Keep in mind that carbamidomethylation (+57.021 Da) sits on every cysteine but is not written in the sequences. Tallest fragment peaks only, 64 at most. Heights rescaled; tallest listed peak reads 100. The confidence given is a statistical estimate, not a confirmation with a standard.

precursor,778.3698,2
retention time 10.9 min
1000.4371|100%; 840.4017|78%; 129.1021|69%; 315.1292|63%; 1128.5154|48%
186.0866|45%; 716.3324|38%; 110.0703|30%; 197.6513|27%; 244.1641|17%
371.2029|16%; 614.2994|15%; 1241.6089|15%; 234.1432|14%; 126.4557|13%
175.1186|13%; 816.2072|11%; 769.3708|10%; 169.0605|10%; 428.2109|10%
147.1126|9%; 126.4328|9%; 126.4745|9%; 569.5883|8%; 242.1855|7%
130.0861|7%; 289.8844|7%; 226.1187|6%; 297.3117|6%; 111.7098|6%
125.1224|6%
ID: GQELKCPEGWHSK [0.99]
Modified residues: only the fixed ones | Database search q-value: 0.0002 | Protein match: Uncharacterized protein (SMACR_05197, A0A8S8ZSJ1) | Position in protein: 89-101 | Organism: Sordaria macrospora | Precursor neutral mass: 1554.725 Da | Cleavage: one end was not made by the enzyme | Residues the ladder does not order: G1-Q2, P7-E8, G9-W10
Matched peaks: 110.0703 H immonium | 129.1021 y1-H2O | 130.0861 y1-NH3 | 147.1126 y1 | 169.0605 b2-NH3 | 186.0866 b2 | 234.1432 y2 | 242.1855 internal-LK | 315.1292 b3 | 371.2029 y3 | 428.2109 b4 | 614.2994 y5 | 716.3324 b6 | 769.3708 precursor-H2O++ | 840.4017 y7 | 1000.4371 y8 | 1128.5154 y9 | 1241.6089 y10

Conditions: Sample species: Sordaria macrospora. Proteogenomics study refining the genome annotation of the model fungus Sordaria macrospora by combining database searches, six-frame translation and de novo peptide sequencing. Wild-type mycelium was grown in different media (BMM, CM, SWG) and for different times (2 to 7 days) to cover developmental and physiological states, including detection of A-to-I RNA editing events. The proteins were cleaved with trypsin.